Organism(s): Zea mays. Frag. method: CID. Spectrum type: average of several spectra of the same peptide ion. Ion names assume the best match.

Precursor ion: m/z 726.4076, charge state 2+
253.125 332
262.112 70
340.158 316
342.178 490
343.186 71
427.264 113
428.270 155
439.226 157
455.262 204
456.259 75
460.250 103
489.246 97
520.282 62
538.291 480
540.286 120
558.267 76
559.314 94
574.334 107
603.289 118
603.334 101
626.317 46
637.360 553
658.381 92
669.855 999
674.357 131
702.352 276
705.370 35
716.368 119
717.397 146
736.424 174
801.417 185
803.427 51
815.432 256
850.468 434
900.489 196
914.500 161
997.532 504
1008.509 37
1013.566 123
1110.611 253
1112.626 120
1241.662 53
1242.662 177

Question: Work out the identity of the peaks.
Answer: 253.125 is y2, 340.158 is y3, 439.226 is y4, 538.291 is y5, 637.360 is y6, 736.424 is y7, 850.468 is y8, 997.532 is y9, 1110.611 is y10, 1241.662 is y11, 669.855 is y12(2+), 342.178 is b3, 455.262 is b4, 716.368 is b6, 815.432 is b7, 914.500 is b8, 1013.566 is b9, 1112.626 is b10, 520.282 is y5-H2O, 427.264 is a4, 717.397 is precursor-H2O(2+), 262.112 is int(FN), 460.250 is int(FNVV), 489.246 is int(PMIF), 603.289 is int(PMIFN), 702.352 is int(PMIFNV), 343.186 is b3+i, 456.259 is b4+i

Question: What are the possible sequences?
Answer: IPMIFNVVVVSPH (confident, 99%)

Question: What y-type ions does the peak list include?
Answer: y2, y3, y4, y5, y6, y7, y8, y9, y10, y11 and y12.

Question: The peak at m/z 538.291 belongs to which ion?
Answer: The peak at m/z 538.291 is the ion y5, which here means the last 5 residues (VVSPH), charge 1+.

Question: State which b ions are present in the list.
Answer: b3, b4, b6, b7, b8, b9 and b10.

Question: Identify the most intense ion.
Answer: m/z 669.855 is y12(2+): the last 12 residues (PMIFNVVVVSPH), charge 2+.